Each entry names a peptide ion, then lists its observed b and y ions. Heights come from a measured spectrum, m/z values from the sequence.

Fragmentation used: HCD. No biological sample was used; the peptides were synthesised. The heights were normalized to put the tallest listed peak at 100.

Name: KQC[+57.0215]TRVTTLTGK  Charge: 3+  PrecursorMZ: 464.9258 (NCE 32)
147.113 ... 27 y1; 204.134 ... 44 y2; 257.161 ... 3 b2; 305.182 ... 27 y3; 337.674 ... 4 b5^2; 387.208 ... 2 b6^2;
418.266 ... 5 y4; 437.732 ... 3 b7^2; 488.256 ... 17 b8^2; 519.314 ... 4 y5; 544.798 ... 12 b9^2; 568.808 ... 50 y10^2;
595.322 ... 5 b10^2; 620.361 ... 7 y6; 623.832 ... 29 b11^2; 632.838 ... 100 y11^2; 674.340 ... 2 b5; 719.430 ... 3 y7;
874.456 ... 2 b7; 975.504 ... 3 b8; 1088.588 ... 3 b9

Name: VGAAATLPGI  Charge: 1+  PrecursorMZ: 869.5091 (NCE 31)
228.134 ... 8 b3; 286.176 ... 100 y3; 299.171 ... 20 b4; 370.208 ... 20 b5; 399.260 ... 31 y4; 471.256 ... 23 b6;
584.340 ... 34 b7; 681.393 ... 1 b8

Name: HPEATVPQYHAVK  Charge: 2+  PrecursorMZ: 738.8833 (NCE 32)
147.113 ... 13 y1; 235.119 ... 95 b2; 246.181 ... 8 y2; 317.218 ... 21 y3; 364.162 ... 4 b3; 435.199 ... 6 b4;
454.277 ... 21 y4; 512.248 ... 6 b9^2; 536.246 ... 5 b5; 580.778 ... 35 b10^2; 616.296 ... 33 b11^2; 635.315 ... 18 b6;
665.831 ... 21 b12^2; 670.354 ... 29 y12^2; 842.452 ... 100 y7; 860.426 ... 8 b8; 941.520 ... 12 y8; 1023.489 ... 22 b9;
1042.568 ... 11 y9; 1113.605 ... 30 y10; 1242.648 ... 29 y11; 1339.700 ... 29 y12

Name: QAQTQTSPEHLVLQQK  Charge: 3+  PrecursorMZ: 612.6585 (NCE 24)
147.113 ... 5 y1; 200.103 ... 19 b2; 202.119 ... 2 y3^2; 275.171 ... 5 y2; 328.162 ... 8 b3; 403.230 ... 4 y3;
429.209 ... 5 b4; 433.266 ... 13 y7^2; 497.788 ... 1 y8^2; 516.314 ... 10 y4; 546.314 ... 52 y9^2; 557.268 ... 2 b5;
589.830 ... 53 y10^2; 611.297 ... 2 b11^2; 615.382 ... 15 y5; 640.354 ... 100 y11^2; 704.383 ... 33 y12^2; 728.466 ... 10 y6;
754.907 ... 73 y13^2; 781.402 ... 2 b14^2; 818.936 ... 32 y14^2; 845.431 ... 2 b15^2; 854.455 ... 13 y15^2; 865.525 ... 4 y7;
1091.621 ... 6 y9; 1178.653 ... 1 y10; 1279.700 ... 1 y11